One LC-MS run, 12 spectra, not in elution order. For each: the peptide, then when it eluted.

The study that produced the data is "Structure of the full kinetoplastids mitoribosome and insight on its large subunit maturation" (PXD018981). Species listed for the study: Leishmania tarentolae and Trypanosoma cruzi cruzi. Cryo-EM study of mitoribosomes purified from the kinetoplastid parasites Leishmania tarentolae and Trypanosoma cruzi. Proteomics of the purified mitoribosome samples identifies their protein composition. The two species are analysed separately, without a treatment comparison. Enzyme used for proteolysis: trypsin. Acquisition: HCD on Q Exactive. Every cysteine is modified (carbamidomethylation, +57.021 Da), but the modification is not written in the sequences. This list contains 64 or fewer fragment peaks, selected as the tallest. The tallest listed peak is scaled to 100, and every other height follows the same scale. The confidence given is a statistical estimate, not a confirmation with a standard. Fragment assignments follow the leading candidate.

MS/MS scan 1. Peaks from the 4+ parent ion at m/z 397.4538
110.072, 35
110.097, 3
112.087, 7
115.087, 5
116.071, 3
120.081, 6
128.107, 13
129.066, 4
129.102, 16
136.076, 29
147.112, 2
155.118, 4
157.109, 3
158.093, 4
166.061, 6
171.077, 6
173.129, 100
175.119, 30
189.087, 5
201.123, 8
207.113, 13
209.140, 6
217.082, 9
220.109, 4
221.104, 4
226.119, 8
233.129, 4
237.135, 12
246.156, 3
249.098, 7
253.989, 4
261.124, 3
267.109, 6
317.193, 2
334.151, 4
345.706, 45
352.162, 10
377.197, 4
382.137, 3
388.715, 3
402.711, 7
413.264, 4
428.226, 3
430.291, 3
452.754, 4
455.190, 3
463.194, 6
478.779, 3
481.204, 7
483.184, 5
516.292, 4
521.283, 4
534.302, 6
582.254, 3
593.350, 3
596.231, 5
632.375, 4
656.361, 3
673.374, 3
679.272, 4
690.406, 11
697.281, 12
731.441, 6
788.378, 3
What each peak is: 175.119 = y1 +R | 430.291 = y3 +VR | 593.350 = y4 +Y | 690.406 = y5 +P | 345.706 = y5++ | 452.754 = y7++ +VD | 521.283 = y8++ +H | 201.123 = b2 +TV | 157.109 = y1-H2O | 158.093 = y1-NH3 | 413.264 = y3-NH3 | 673.374 = y5-NH3 | 173.129 = a2 | 189.087 = internal TD-CO | 209.140 = internal HV-CO | 217.082 = internal TD | 233.129 = internal PY-CO | 237.135 = internal HV | 249.098 = internal EH-H2O | 261.124 = internal PY | 267.109 = internal EH | 352.162 = internal HVD | 382.137 = internal DEH | 481.204 = internal DEHV | 483.184 = internal TDEH | 516.292 = internal PYVR | 110.072 = imm. H | 112.087 = imm. R-NH3 | 136.076 = imm. Y
Peptide call: TVTDEHVDPYVRR (confident)
RT (min): 50.4

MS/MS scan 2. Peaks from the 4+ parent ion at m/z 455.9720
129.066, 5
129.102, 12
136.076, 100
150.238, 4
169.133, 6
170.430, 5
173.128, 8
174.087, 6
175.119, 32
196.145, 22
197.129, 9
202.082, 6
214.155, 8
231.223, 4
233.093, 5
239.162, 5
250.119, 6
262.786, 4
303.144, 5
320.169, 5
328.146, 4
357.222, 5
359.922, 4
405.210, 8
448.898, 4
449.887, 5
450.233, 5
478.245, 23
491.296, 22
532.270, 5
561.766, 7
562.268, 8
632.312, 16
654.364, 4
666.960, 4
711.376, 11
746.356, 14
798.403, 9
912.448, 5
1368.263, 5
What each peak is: 175.119 = y1 +R | 491.296 = y4 +STK | 654.364 = y5 +Y | 711.376 = y6 +G | 798.403 = y7 +S | 912.448 = y8 +N | 320.169 = b2 +YR | 478.245 = b4 +TG | 632.312 = b6 +PG | 746.356 = b7 +N | 303.144 = b2-NH3 | 174.087 = internal NS-CO | 202.082 = internal NS | 136.076 = imm. Y
Peptide call: YRTGPGNYNSGYSTKR (confident)
RT (min): 41.2

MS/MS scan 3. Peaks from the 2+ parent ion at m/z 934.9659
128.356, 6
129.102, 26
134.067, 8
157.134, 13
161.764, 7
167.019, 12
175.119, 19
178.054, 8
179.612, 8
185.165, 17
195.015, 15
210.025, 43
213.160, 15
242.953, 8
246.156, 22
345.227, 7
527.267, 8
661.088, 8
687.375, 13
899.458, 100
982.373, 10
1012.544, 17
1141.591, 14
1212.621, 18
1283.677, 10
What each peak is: 175.119 = y1 +R | 246.156 = y2 +A | 687.375 = y6 | 899.458 = y8 +PD | 1012.544 = y9 +I | 1141.591 = y10 +E | 1212.621 = y11 +A | 213.160 = b2 +IV | 185.165 = a2
Peptide call: IVEEDAAEIPDAEIQAR (confident)
RT (min): 99.3

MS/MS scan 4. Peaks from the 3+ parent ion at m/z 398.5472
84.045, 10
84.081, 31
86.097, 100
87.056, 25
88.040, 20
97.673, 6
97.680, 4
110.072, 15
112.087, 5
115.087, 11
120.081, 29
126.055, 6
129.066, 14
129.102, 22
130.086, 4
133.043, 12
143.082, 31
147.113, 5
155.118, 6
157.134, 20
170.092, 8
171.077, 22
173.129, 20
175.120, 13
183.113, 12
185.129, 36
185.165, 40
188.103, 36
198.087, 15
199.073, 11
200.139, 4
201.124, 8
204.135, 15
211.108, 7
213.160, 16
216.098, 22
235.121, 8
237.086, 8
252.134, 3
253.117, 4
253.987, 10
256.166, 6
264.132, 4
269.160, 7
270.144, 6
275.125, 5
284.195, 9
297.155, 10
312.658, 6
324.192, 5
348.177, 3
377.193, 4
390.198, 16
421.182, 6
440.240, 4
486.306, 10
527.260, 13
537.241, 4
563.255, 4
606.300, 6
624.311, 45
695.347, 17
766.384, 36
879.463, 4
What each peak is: 147.113 = y1 +K | 204.135 = y2 +G | 390.198 = y4 +GE | 527.260 = y5 +H | 264.132 = y5++ | 624.311 = y6 +P | 312.658 = y6++ | 695.347 = y7 +A | 348.177 = y7++ | 766.384 = y8 +A | 879.463 = y9 +I | 440.240 = y9++ | 216.098 = b2 +NT | 129.102 = y1-H2O | 130.086 = y1-NH3 | 606.300 = y6-H2O | 198.087 = b2-H2O | 199.073 = b2-NH3 | 297.155 = b3-H2O | 87.056 = a1 | 188.103 = a2 | 115.087 = internal AA-CO | 143.082 = internal AA | 157.134 = internal IA-CO | 173.129 = internal TV-CO | 183.113 = internal TV-H2O | 185.129 = internal IA | 185.165 = internal VI-CO | 201.124 = internal TV | 213.160 = internal VI | 235.121 = internal PH | 256.166 = internal IAA | 284.195 = internal VIA | 377.193 = internal AAPH | 421.182 = internal PHGE | 84.045 = imm. E-H2O | 84.081 = imm. K-NH3 | 86.097 = imm. L/I | 110.072 = imm. H
Peptide call: NTVIAAPHGEGK (confident)
RT (min): 33.0

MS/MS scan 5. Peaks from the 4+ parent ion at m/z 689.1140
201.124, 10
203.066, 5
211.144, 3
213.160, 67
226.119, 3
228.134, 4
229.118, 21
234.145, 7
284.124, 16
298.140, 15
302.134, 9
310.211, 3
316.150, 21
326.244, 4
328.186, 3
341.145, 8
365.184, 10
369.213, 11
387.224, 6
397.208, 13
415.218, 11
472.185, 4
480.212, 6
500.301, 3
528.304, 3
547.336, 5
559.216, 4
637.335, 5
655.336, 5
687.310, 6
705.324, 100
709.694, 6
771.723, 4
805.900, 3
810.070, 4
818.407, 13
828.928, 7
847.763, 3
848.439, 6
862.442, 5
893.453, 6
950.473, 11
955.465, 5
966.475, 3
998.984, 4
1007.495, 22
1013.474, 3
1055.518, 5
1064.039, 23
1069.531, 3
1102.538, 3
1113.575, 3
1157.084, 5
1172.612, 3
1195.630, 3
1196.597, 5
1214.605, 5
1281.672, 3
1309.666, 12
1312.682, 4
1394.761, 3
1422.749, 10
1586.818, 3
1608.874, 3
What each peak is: 234.145 = y2 +SK | 365.184 = y3 +M | 480.212 = y4 +D | 705.324 = y6 +PQ | 818.407 = y7 +I | 955.465 = y8 +H | 1102.538 = y9 +F | 1312.682 = y11 +PI | 828.928 = y14++ +TSR | 893.453 = y15++ +E | 950.473 = y16++ +N | 1007.495 = y17++ +N | 1064.039 = y18++ +L | 709.694 = y18+++ | 1113.575 = y19++ +V | 1157.084 = y20++ +S | 771.723 = y20+++ | 1214.605 = y21++ +D | 810.070 = y21+++ | 847.763 = y22+++ +L | 213.160 = b2 +LV | 326.244 = b3 +L | 528.304 = b5 +DS | 687.310 = y6-H2O | 998.984 = y17-NH3++ | 1055.518 = y18-NH3++ | 201.124 = internal LD-CO | 203.066 = internal DS | 211.144 = internal PI | 226.119 = internal PQ | 228.134 = internal LN | 229.118 = internal LD | 284.124 = internal DSV-H2O | 298.140 = internal LDS-H2O | 302.134 = internal DSV | 316.150 = internal LDS | 328.186 = internal VLD | 341.145 = internal PQD | 415.218 = internal VLDS | 472.185 = internal PQDM | 559.216 = internal PQDMS
Peptide call: LVLDSVLNNETSRPIFHIPQDMSK (confident)
RT (min): 130.2

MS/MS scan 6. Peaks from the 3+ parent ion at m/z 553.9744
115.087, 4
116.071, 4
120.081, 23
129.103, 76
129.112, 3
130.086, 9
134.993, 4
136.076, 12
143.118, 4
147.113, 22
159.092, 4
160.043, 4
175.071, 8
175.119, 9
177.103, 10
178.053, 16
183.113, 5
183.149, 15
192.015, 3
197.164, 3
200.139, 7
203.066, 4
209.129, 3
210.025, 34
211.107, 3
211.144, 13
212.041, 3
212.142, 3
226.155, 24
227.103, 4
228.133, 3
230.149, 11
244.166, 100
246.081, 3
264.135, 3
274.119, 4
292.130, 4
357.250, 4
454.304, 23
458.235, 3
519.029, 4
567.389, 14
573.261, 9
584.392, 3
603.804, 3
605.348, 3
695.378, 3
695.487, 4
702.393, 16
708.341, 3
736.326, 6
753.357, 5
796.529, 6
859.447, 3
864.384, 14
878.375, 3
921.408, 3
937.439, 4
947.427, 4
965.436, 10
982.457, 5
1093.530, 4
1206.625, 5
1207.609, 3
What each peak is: 147.113 = y1 +K | 244.166 = y2 +P | 357.250 = y3 +L | 454.304 = y4 +P | 567.389 = y5 +I | 695.487 = y6 +K | 796.529 = y7 +T | 203.066 = b2 +DS | 458.235 = b4 +VR | 573.261 = b5 +D | 736.326 = b6 +Y | 864.384 = b7 +Q | 965.436 = b8 +T | 1093.530 = b9 +K | 1206.625 = b10 +I | 603.804 = b10++ | 129.103 = y1-H2O | 130.086 = y1-NH3 | 226.155 = y2-H2O | 947.427 = b8-H2O | 175.071 = a2 | 937.439 = a8 | 183.149 = internal IP-CO | 211.144 = internal IP | 230.149 = internal TK | 264.135 = internal YQ-CO | 292.130 = internal YQ | 129.112 = imm. R | 136.076 = imm. Y
Peptide call: DSVRDYQTKIPLPK (confident)
RT (min): 79.6

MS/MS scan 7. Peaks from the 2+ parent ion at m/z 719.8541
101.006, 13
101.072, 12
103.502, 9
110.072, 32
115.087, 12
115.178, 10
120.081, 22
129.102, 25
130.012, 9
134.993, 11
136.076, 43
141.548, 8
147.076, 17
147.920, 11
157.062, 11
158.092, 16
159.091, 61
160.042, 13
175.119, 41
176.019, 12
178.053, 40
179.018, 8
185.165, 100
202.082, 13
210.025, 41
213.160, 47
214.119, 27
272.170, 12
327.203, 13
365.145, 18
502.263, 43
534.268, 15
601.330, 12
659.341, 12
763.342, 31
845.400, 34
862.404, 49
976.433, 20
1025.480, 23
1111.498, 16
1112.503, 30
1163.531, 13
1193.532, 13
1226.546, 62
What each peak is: 175.119 = y1 +R | 534.268 = y4 +VME | 763.342 = y6 +ND | 862.404 = y7 +V | 1025.480 = y8 +Y | 1112.503 = y9 +S | 1226.546 = y10 +N | 213.160 = b2 +IV | 327.203 = b3 +N | 158.092 = y1-NH3 | 659.341 = b6-NH3 | 185.165 = a2 | 202.082 = internal NS | 214.119 = internal VN | 365.145 = internal NSY | 136.076 = imm. Y
Peptide call: IVNSYVNDVMER (confident)
RT (min): 96.1

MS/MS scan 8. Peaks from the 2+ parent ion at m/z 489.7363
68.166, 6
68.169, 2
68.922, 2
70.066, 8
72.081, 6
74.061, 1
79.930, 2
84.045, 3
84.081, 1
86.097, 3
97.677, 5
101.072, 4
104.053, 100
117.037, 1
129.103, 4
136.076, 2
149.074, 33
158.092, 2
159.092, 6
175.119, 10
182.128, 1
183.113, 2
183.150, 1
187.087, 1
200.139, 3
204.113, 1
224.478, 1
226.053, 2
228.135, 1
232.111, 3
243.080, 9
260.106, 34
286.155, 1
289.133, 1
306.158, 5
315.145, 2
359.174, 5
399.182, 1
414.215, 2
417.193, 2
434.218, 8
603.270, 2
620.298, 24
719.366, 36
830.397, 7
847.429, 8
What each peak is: 175.119 = y1 +R | 306.158 = y2 +M | 434.218 = y3 +Q | 620.298 = y4 +W | 719.366 = y5 +V | 847.429 = y6 +Q | 260.106 = b2 +MQ | 359.174 = b3 +V | 158.092 = y1-NH3 | 289.133 = y2-NH3 | 417.193 = y3-NH3 | 603.270 = y4-NH3 | 830.397 = y6-NH3 | 243.080 = b2-NH3 | 232.111 = a2 | 200.139 = internal QV-CO | 228.135 = internal QV | 286.155 = internal VW | 315.145 = internal WQ | 414.215 = internal QVW | 72.081 = imm. V | 84.045 = imm. Q-NH3 | 101.072 = imm. Q | 104.053 = imm. M | 159.092 = imm. W
Peptide call: MQVWQMR (confident)
RT (min): 86.7

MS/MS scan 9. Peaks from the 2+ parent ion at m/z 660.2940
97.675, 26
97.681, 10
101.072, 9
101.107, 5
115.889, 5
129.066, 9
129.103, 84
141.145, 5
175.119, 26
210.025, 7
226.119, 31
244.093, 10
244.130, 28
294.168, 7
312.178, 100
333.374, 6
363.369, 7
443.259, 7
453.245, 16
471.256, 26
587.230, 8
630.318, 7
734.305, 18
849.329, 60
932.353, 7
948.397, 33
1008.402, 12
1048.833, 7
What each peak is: 175.119 = y1 +R | 312.178 = y2 +H | 587.230 = y4 +CD | 734.305 = y5 +F | 849.329 = y6 +D | 948.397 = y7 +V | 129.066 = b2 +GA | 244.093 = b3 +D | 471.256 = b5 +KV | 1008.402 = b9 | 294.168 = y2-H2O | 453.245 = b5-H2O | 101.072 = a2 | 443.259 = a5 | 244.130 = internal DK | 101.107 = imm. K
Peptide call: GADKVDFCDHR (confident)
RT (min): 37.1

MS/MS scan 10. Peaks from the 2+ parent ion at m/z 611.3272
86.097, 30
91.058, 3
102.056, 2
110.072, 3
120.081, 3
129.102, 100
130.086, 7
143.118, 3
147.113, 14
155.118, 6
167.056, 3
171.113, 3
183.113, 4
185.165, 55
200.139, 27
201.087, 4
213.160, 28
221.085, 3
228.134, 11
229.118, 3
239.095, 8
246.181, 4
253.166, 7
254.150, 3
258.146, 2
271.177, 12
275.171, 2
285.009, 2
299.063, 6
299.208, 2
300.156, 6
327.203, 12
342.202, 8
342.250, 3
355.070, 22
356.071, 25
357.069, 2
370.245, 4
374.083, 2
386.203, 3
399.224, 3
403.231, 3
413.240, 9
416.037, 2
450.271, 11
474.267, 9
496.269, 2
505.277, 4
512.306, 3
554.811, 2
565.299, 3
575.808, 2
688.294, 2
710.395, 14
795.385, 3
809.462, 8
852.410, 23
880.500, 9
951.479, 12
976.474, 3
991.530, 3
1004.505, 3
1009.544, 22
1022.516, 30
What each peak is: 147.113 = y1 +K | 246.181 = y2 +V | 450.271 = y4 +GF | 565.299 = y5 +D | 795.385 = y7 +TE | 852.410 = y8 +G | 951.479 = y9 +V | 1022.516 = y10 +A | 575.808 = y11++ +K | 200.139 = b2 +AK | 271.177 = b3 +A | 370.245 = b4 +V | 976.474 = b10 | 129.102 = y1-H2O | 130.086 = y1-NH3 | 1004.505 = y10-H2O | 183.113 = b2-NH3 | 253.166 = b3-H2O | 254.150 = b3-NH3 | 342.250 = a4 | 228.134 = internal AVG | 258.146 = internal VGT | 299.208 = internal KAV | 102.056 = imm. E | 120.081 = imm. F
Peptide call: AKAVGTEDGFVK (confident)
RT (min): 41.9

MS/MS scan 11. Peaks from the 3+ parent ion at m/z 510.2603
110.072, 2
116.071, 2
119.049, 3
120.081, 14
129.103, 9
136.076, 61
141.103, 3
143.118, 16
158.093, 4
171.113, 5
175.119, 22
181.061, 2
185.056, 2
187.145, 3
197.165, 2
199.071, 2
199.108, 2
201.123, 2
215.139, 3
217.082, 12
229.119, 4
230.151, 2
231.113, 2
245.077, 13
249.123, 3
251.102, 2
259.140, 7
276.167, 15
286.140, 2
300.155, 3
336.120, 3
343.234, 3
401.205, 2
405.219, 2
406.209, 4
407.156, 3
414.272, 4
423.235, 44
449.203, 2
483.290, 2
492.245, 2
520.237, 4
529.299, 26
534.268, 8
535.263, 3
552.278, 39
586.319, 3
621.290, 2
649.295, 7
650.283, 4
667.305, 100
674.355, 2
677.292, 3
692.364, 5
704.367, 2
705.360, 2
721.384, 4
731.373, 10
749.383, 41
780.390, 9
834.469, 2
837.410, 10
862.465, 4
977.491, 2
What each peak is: 175.119 = y1 +R | 276.167 = y2 +T | 423.235 = y3 +F | 552.278 = y4 +E | 667.305 = y5 +D | 780.390 = y6 +I | 837.410 = y7 +G | 230.151 = b2 +KT | 343.234 = b3 +L | 414.272 = b4 +A | 529.299 = b5 +D | 692.364 = b6 +Y | 749.383 = b7 +G | 862.465 = b8 +I | 977.491 = b9 +D | 158.093 = y1-NH3 | 259.140 = y2-NH3 | 406.209 = y3-NH3 | 534.268 = y4-H2O | 649.295 = y5-H2O | 650.283 = y5-NH3 | 674.355 = b6-H2O | 731.373 = b7-H2O | 721.384 = a7 | 834.469 = a8 | 143.118 = internal GI-CO | 171.113 = internal GI | 187.145 = internal TL-CO | 201.123 = internal ID-CO | 215.139 = internal TL | 217.082 = internal DE-CO | 229.119 = internal ID | 231.113 = internal FT-H2O | 245.077 = internal DE | 249.123 = internal FT | 286.140 = internal GID | 300.155 = internal LAD | 336.120 = internal DYG | 401.205 = internal TLAD | 407.156 = internal ADYG | 449.203 = internal DYGI | 120.081 = imm. F | 136.076 = imm. Y
Peptide call: KTLADYGIDEFTR (confident)
RT (min): 107.5

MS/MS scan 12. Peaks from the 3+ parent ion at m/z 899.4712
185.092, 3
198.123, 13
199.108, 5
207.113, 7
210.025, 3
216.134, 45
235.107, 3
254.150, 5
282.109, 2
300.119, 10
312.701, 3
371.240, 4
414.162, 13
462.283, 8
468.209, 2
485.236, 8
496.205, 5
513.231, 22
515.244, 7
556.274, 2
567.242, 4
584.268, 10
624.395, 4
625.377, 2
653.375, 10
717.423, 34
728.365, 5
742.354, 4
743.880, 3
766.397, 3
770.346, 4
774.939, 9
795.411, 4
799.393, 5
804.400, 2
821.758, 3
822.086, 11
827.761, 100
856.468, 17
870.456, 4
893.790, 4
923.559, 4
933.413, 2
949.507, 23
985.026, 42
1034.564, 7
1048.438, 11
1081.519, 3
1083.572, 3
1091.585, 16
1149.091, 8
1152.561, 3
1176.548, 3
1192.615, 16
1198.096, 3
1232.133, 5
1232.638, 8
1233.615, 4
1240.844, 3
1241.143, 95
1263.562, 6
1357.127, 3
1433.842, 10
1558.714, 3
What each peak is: 371.240 = y3 +PVR | 624.395 = y5 +PR | 312.701 = y5++ | 923.559 = y7 +WL | 462.283 = y7++ | 653.375 = y11++ | 1433.842 = y12 +K | 717.423 = y12++ | 774.939 = y13++ +D | 856.468 = y14++ +Y | 949.507 = y15++ +W | 985.026 = y16++ +A | 1034.564 = y17++ +V | 1091.585 = y18++ +N | 1149.091 = y19++ +D | 1192.615 = y20++ +S | 795.411 = y20+++ | 1241.143 = y21++ +P | 827.761 = y21+++ | 870.456 = y22+++ +K | 216.134 = b2 +SK | 515.244 = b5 +PSD | 728.365 = b7 +NV | 799.393 = b8 +A | 1263.562 = b11 +WYD | 1232.133 = y21-H2O++ | 1232.638 = y21-NH3++ | 198.123 = b2-H2O | 199.108 = b2-NH3 | 893.790 = prec-NH3+++ | 185.092 = internal PS | 254.150 = internal GPV | 282.109 = internal PSD-H2O | 300.119 = internal PSD | 414.162 = internal PSDN | 513.231 = internal PSDNV | 584.268 = internal PSDNVA
Peptide call: SKPSDNVAWYDKGPVEWLPRPVR (confident)
RT (min): 120.7